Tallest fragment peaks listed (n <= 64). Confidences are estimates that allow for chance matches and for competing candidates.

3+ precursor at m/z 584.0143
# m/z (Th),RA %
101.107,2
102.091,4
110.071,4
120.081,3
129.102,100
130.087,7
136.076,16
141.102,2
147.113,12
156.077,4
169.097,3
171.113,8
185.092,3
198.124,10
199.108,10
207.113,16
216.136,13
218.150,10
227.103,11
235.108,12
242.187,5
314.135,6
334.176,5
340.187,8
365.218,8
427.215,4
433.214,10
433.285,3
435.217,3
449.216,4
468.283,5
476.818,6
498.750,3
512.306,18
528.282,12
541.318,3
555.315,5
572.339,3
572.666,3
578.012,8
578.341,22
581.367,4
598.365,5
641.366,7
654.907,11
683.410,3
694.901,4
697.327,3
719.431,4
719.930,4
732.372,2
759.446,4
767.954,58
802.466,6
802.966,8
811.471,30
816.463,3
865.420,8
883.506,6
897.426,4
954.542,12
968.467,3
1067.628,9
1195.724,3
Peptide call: KSPELKIANKIYFAK (prob. 99%)
Modified residues: none | Matched intensity: 79% | Cleavages seen: 13 of 14 | Observed mass: 1749.021 Da
Peaks accounted for: 129.102 y1-H2O | 767.954 y13 2+ | 811.471 y14 2+ | 578.341 parent-NH3 3+ | 512.306 y13 3+ | 136.076 imm(Y) | 216.136 b2 | 528.282 y4 | 147.113 y1 | 954.542 y8 | 227.103 int. PE | 654.907 y11 2+ | 198.124 b2-H2O | 218.150 y2 | 199.108 b2-NH3 | 1067.628 y9 | 365.218 y3 | 578.012 parent-H2O 3+ | 802.966 b14 2+ M+1 | 340.187 int. PEL | 641.366 y5 | 130.087 y1-NH3 | 802.466 b14 2+ | 314.135 int. SPE | 883.506 y7 | 555.315 b5 | 242.187 int. LK | 468.283 int. PELK | 598.365 y10 2+ | 719.930 y12 2+ M+1 | 719.431 y12 2+ | 759.446 y13-NH3 2+ | 581.367 int. PELKI | 683.410 b6 | 1195.724 y10 | 120.081 imm(F) | 185.092 int. SP | 541.318 y14 3+ | 101.107 a1

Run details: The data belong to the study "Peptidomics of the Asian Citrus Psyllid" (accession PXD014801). The sample derives from Diaphorina citri. Enzyme field: none; sample not digested. The peptides were measured on Orbitrap Fusion Lumos.